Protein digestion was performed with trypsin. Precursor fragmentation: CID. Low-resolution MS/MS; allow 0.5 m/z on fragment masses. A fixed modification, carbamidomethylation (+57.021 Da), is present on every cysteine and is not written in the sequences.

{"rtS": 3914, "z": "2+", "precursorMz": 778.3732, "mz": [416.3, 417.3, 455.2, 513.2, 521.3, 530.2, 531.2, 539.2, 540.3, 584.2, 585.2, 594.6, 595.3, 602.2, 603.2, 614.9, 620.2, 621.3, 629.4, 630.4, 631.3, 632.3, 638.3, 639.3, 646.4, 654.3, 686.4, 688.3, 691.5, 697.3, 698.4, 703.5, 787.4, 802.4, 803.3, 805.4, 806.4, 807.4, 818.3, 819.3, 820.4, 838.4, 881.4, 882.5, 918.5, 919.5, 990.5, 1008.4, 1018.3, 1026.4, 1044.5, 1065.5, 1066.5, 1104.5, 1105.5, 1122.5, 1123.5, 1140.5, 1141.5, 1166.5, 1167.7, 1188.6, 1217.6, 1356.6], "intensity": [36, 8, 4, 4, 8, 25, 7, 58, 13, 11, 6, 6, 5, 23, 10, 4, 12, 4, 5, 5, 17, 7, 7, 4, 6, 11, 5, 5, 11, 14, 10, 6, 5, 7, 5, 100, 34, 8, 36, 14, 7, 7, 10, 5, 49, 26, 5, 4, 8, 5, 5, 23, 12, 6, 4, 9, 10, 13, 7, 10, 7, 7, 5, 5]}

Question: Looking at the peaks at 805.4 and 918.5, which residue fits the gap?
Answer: Subtraction gives 113.1, which matches the residue mass of leucine or isoleucine (L/I) (113.1).

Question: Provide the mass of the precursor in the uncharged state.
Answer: Mass (neutral) 1554.732 Da, computed as (m/z − 1.00728) × 2.

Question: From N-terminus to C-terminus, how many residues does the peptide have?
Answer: The peptide is 16 residues long.

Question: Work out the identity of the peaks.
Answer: 416.3 is y4, 417.3 is y4 iso1, 513.2 is y5-NH3, 530.2 is y5, 531.2 is y5 iso1, 584.2 is y11++, 620.2 is b7-H2O, 621.3 is b7-H2O iso1, 631.3 is y6, 632.3 is y6 iso1, 638.3 is b7, 639.3 is b7 iso1, 691.5 is y14++, 787.4 is y8-H2O, 805.4 is y8, 806.4 is y8 iso1, 838.4 is b9, 918.5 is y9, 919.5 is y9 iso1, 1008.4 is b11-H2O, 1026.4 is b11, 1065.5 is y10, 1066.5 is y10 iso1, 1122.5 is b12-H2O, 1123.5 is b12-NH3, 1140.5 is b12, 1141.5 is b12 iso1, 1166.5 is y11, 1167.7 is y11 iso1

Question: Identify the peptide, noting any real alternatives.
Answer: SSAGSTFISSTNPGSR - 0.99

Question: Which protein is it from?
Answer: Uncharacterized protein (Bd0524, Q6MQE6, Bdellovibrio bacteriovorus), residues 284 to 299.

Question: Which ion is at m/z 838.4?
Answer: At m/z 838.4 the ion is b9, which denotes the first 9 residues (SSAGSTFIS), charge 1+.